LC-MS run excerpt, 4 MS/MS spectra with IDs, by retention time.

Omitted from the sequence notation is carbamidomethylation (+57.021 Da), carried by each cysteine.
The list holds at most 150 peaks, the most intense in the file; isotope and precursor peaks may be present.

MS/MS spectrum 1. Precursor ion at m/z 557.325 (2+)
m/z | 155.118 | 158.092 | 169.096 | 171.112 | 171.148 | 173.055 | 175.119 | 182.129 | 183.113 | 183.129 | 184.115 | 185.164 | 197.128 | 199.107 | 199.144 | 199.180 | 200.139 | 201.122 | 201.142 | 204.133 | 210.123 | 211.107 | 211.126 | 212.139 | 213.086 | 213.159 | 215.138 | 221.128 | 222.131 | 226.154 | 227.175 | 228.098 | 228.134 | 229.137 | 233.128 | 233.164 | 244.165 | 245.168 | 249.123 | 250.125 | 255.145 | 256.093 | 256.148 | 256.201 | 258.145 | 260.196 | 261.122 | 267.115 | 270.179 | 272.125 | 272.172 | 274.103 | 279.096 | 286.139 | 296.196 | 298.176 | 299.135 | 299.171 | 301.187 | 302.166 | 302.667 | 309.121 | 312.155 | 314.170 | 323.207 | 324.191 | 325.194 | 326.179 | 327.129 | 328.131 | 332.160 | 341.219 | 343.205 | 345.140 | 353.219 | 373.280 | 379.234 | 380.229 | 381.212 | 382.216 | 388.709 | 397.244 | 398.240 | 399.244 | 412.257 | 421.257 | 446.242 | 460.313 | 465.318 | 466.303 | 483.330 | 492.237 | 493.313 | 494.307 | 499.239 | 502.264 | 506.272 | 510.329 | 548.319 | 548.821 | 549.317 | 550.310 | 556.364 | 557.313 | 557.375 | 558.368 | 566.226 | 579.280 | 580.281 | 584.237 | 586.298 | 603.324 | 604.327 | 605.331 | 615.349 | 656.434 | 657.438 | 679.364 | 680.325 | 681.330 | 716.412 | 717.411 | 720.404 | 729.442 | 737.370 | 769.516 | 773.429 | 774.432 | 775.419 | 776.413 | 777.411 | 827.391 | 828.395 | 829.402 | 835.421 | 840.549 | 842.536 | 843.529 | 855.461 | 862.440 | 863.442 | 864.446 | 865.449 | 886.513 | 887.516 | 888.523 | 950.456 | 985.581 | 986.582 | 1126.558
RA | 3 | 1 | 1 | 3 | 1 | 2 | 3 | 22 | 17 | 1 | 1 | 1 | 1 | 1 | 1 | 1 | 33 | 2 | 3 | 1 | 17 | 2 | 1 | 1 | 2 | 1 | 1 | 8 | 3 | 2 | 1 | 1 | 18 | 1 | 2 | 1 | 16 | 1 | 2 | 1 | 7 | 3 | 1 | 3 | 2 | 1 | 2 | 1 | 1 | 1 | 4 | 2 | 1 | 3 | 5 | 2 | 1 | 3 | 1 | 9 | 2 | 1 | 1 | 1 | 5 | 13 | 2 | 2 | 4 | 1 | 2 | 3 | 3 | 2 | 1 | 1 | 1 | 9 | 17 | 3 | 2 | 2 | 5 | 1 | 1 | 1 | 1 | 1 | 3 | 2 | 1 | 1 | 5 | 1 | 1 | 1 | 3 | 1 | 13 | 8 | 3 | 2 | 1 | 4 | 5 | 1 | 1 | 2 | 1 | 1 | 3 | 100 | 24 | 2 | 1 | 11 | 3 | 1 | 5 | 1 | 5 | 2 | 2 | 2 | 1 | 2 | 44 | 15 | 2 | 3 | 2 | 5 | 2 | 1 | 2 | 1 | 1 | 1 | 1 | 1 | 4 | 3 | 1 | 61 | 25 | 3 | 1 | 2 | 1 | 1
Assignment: QVIGIPYAPR
Match confidence: 99%
Peaks accounted for:
| m/z | ion |
|---|---|
| 175.12 | y1 |
| 272.17 | y2 |
| 343.21 | y3 |
| 506.27 | y4 |
| 603.32 | y5 |
| 302.17 | y5^2 |
| 716.41 | y6 |
| 773.43 | y7 |
| 886.51 | y8 |
| 985.58 | y9 |
| 228.13 | b2 |
| 341.22 | b3 |
| 398.24 | b4 |
| 158.09 | y1-17 |
| 255.15 | y2-17 |
| 326.18 | y3-17 |
| 586.30 | y5-17 |
| 210.12 | b2-18 |
| 211.11 | b2-17 |
| 323.21 | b3-18 |
| 324.19 | b3-17 |
| 380.23 | b4-18 |
| 381.21 | b4-17 |
| 493.31 | b5-18 |
| 200.14 | a2 |
| 548.32 | prec-18^2 |
| 169.10 | internal-AP |
| 171.11 | internal-IG |
| 185.16 | internal-VI-28 |
| 213.16 | internal-VI |
| 233.13 | internal-PY-28 |
| 261.12 | internal-PY |
| 270.18 | internal-VIG |
| 332.16 | internal-PYA |
| 201.14 | a2 13C |
| 211.13 | b2-18 13C |
| 229.14 | b2 13C |
| 256.15 | y2-17 13C |
| 302.67 | y5^2 13C |
| 325.19 | b3-17 13C |
| 382.22 | b4-17 13C |
| 399.24 | b4 13C |
| 548.82 | prec-18^2 13C |
| 604.33 | y5 13C |
| 605.33 | y5 13C2 |
| 717.41 | y6 13C |
| 774.43 | y7 13C |
| 887.52 | y8 13C |
| 888.52 | y8 13C2 |
| 986.58 | y9 13C |

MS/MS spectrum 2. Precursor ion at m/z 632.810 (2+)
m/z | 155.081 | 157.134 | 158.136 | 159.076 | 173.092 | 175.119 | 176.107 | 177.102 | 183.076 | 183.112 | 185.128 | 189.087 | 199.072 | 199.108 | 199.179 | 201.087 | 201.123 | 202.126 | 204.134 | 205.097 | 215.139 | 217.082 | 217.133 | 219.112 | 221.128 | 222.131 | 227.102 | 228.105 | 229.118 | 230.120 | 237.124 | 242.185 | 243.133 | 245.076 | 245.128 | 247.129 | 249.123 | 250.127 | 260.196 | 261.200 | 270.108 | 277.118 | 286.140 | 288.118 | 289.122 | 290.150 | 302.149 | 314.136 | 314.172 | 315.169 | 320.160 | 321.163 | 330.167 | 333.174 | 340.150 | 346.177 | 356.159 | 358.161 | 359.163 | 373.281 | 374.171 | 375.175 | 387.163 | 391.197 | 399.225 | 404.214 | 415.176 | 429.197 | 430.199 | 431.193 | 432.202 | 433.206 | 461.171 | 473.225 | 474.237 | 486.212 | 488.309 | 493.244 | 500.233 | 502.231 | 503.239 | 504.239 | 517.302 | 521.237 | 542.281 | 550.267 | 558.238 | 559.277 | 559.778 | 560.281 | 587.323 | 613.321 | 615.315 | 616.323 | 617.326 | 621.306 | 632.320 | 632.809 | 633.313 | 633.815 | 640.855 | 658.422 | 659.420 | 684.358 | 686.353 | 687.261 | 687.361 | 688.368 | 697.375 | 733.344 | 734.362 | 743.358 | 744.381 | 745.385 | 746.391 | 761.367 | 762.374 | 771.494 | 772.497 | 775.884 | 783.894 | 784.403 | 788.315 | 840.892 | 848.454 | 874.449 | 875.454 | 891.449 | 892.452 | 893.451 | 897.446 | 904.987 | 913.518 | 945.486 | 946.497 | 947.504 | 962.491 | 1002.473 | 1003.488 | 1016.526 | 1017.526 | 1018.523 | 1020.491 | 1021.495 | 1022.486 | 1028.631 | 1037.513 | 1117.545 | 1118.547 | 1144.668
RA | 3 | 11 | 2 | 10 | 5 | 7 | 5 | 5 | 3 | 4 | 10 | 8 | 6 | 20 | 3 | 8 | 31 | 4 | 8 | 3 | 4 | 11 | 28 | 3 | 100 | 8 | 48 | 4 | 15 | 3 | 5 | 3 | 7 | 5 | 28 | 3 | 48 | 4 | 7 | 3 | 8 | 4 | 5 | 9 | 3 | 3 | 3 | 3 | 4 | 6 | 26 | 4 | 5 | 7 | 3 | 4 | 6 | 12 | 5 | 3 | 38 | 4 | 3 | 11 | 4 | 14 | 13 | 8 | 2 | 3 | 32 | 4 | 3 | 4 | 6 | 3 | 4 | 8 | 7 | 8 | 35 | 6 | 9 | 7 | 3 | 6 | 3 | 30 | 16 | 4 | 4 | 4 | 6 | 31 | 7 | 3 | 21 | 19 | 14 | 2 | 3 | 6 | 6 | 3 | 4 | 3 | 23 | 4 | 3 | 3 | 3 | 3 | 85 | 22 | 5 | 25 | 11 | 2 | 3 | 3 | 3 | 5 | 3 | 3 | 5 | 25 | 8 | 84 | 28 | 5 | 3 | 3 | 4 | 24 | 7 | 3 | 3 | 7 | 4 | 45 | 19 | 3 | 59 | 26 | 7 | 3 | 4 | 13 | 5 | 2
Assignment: FPEFGALAPCR
Match confidence: 99%
Peaks accounted for:
| m/z | ion |
|---|---|
| 175.12 | y1 |
| 432.20 | y3 |
| 503.24 | y4 |
| 616.32 | y5 |
| 687.36 | y6 |
| 744.38 | y7 |
| 891.45 | y8 |
| 1020.49 | y9 |
| 1117.55 | y10 |
| 559.28 | y10^2 |
| 245.13 | b2 |
| 374.17 | b3 |
| 521.24 | b4 |
| 415.18 | y3-17 |
| 486.21 | y4-17 |
| 1002.47 | y9-18 |
| 550.27 | y10-18^2 |
| 356.16 | b3-18 |
| 217.13 | a2 |
| 346.18 | a3 |
| 493.24 | a4 |
| 632.81 | prec^2 |
| 157.13 | internal-AL-28 |
| 177.10 | internal-FG-28 |
| 185.13 | internal-AL |
| 199.11 | internal-PE-28 |
| 205.10 | internal-FG |
| 227.10 | internal-PE |
| 249.12 | internal-EF-28 |
| 277.12 | internal-EF |
| 431.19 | internal-PEFG |
| 502.23 | internal-PEFGA |
| 615.32 | internal-PEFGAL |
| 158.14 | internal-AL-28 13C |
| 228.11 | internal-PE 13C |
| 250.13 | internal-EF-28 13C |
| 375.18 | b3 13C |
| 433.21 | y3 13C |
| 504.24 | y4 13C |
| 559.78 | y10^2 13C |
| 560.28 | y10^2 13C2 |
| 617.33 | y5 13C |
| 633.31 | prec^2 13C |
| 633.82 | prec^2 13C2 |
| 688.37 | y6 13C |
| 745.39 | y7 13C |
| 746.39 | y7 13C2 |
| 892.45 | y8 13C |
| 893.45 | y8 13C2 |
| 1021.50 | y9 13C |
| 1118.55 | y10 13C |

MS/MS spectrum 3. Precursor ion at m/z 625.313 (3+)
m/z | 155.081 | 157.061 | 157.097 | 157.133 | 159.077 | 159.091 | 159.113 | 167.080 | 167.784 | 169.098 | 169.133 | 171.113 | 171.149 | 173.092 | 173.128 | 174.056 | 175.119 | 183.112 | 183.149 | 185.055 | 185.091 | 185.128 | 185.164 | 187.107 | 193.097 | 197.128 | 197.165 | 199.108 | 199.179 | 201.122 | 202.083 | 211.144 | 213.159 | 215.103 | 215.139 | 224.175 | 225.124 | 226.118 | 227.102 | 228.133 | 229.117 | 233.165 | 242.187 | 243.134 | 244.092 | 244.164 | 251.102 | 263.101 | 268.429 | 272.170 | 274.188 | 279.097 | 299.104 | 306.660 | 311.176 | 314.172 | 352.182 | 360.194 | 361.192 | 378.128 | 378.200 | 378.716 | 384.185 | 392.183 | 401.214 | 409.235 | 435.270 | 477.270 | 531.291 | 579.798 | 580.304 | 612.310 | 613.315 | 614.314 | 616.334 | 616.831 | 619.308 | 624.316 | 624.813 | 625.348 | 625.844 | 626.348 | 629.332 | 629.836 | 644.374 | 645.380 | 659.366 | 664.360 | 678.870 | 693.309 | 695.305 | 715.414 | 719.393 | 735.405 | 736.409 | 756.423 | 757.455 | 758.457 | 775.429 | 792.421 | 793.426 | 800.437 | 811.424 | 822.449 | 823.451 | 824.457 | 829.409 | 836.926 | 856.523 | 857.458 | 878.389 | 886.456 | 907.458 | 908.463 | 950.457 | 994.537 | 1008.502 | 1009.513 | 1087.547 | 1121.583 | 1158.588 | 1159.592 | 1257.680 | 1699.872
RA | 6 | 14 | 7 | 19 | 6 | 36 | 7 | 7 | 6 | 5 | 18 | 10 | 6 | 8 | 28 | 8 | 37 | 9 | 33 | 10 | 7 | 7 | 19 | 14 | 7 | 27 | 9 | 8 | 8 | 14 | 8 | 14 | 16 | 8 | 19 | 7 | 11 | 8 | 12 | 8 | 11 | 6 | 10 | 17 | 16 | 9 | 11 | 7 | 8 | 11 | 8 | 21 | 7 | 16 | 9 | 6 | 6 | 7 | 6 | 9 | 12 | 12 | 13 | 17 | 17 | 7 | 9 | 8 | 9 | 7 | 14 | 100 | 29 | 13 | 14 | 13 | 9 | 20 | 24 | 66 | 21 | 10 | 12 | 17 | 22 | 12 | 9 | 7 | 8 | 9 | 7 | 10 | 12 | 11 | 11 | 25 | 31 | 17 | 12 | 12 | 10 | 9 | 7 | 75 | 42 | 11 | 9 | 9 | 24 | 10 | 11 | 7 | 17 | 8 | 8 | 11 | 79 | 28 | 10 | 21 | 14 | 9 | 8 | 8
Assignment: SNWEVVATEGHEFIVR with an M+1 precursor
Match confidence: 90%
Peaks accounted for:
| m/z | ion |
|---|---|
| 175.12 | y1 |
| 274.19 | y2 |
| 800.44 | y6 |
| 857.46 | y7 |
| 1087.55 | y9 |
| 1158.59 | y10 |
| 579.80 | y10^2 |
| 1257.68 | y11 |
| 629.33 | y11^2 |
| 678.87 | y12^2 |
| 202.08 | b2 |
| 185.06 | b2-17 |
| 619.31 | prec-17^3 |
| 159.09 | immonium W |
| 580.30 | y10^2 13C |
| 629.84 | y11^2 13C |
| 1159.59 | y10 13C |

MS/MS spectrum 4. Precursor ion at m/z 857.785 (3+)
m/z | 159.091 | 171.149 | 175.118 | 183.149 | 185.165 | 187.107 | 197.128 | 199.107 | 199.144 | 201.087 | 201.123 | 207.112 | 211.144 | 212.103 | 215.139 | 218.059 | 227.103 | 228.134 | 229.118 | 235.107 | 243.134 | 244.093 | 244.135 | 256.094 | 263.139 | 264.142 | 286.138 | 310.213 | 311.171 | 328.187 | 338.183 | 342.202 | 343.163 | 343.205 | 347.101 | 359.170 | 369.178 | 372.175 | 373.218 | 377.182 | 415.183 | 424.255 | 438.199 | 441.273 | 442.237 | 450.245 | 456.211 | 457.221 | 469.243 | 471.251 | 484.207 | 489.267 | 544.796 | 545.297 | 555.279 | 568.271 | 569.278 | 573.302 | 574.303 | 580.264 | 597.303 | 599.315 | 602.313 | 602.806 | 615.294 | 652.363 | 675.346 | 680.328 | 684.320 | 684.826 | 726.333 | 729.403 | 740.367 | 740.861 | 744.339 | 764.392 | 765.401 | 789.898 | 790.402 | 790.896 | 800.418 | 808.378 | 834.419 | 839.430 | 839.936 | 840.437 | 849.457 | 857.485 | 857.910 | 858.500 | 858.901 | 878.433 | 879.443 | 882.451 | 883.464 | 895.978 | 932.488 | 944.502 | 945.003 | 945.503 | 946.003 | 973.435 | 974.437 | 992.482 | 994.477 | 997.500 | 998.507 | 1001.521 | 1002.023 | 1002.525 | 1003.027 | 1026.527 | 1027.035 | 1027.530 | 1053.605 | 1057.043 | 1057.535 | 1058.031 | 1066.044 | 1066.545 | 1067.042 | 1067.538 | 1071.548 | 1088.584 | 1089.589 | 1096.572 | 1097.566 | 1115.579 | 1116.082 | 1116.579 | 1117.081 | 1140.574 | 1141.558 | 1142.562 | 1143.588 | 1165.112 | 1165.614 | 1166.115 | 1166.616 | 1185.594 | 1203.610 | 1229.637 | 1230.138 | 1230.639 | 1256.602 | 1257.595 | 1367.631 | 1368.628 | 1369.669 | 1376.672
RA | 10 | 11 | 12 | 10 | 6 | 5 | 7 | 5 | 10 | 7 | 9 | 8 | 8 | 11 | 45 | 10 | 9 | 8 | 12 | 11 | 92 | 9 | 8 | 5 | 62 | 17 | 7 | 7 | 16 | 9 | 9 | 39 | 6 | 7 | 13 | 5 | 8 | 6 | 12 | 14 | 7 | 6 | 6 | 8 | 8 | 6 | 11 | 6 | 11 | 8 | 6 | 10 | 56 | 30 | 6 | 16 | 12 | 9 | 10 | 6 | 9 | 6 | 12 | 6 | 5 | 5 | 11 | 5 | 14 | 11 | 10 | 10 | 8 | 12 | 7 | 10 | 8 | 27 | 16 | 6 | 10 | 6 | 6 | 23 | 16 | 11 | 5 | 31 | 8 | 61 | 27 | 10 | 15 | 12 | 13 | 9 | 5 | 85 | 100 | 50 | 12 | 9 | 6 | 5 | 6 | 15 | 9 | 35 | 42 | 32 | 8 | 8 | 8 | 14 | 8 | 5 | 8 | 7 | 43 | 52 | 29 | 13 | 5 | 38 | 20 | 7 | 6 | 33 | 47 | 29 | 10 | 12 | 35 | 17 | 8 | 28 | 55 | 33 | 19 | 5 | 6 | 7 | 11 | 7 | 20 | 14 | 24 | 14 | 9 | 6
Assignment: IEVVENPIVVFEN[Deamidated]GIYRPEPTR
Match confidence: 99%
Peaks accounted for:
| m/z | ion |
|---|---|
| 175.12 | y1 |
| 373.22 | y3 |
| 599.32 | y5 |
| 1088.58 | y9 |
| 544.80 | y9^2 |
| 1203.61 | y10 |
| 602.31 | y10^2 |
| 740.37 | y12^2 |
| 789.90 | y13^2 |
| 839.43 | y14^2 |
| 895.98 | y15^2 |
| 944.50 | y16^2 |
| 1001.52 | y17^2 |
| 1066.04 | y18^2 |
| 1115.58 | y19^2 |
| 1165.11 | y20^2 |
| 1229.64 | y21^2 |
| 243.13 | b2 |
| 342.20 | b3 |
| 441.27 | b4 |
| 1071.55 | y9-17 |
| 1185.59 | y10-18 |
| 1057.04 | y18-18^2 |
| 1057.54 | y18-17^2 |
| 215.14 | a2 |
| 171.15 | internal-VV-28 |
| 183.15 | internal-PI-28 |
| 199.11 | internal-PT |
| 199.14 | internal-VV |
| 201.12 | internal-EV-28 |
| 211.14 | internal-PI |
| 212.10 | internal-NP |
| 227.10 | internal-PE |
| 229.12 | internal-EV |
| 244.09 | internal-EN |
| 286.14 | internal-N[Deamidated]GI |
| 310.21 | internal-PIV |
| 328.19 | internal-EVV |
| 343.16 | internal-VEN |
| 415.18 | internal-EN[Deamidated]GI |
| 424.26 | internal-NPIV |
| 244.14 | b2 13C |
| 343.21 | b3 13C |
| 545.30 | y9^2 13C |
| 790.40 | y13^2 13C |
| 839.94 | y14^2 13C |
| 840.44 | y14^2 13C2 |
| 945.00 | y16^2 13C |
| 945.50 | y16^2 13C2 |
| 946.00 | y16^2 13C3 |
| 1002.02 | y17^2 13C |
| 1002.53 | y17^2 13C2 |
| 1003.03 | y17^2 13C3 |
| 1058.03 | y18-17^2 13C |
| 1066.55 | y18^2 13C |
| 1067.04 | y18^2 13C2 |
| 1067.54 | y18^2 13C3 |
| 1089.59 | y9 13C |
| 1116.08 | y19^2 13C |
| 1116.58 | y19^2 13C2 |
| 1117.08 | y19^2 13C3 |
| 1165.61 | y20^2 13C |
| 1166.12 | y20^2 13C2 |
| 1166.62 | y20^2 13C3 |
| 1230.14 | y21^2 13C |
| 1230.64 | y21^2 13C2 |

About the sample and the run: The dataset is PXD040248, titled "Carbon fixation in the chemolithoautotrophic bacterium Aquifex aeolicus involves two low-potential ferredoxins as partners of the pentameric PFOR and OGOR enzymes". The sample was taken from Aquifex aeolicus. Conditions of this sample: strain: VF5; material: cells; medium: SME mineral medium with thiosulfate under H2/CO2; time: late exponential phase; extract: total protein extract (5% SDS), S-Trap digestion. The protein sample was treated with trypsin for digestion. Fragmentation: HCD; instrument: Q Exactive.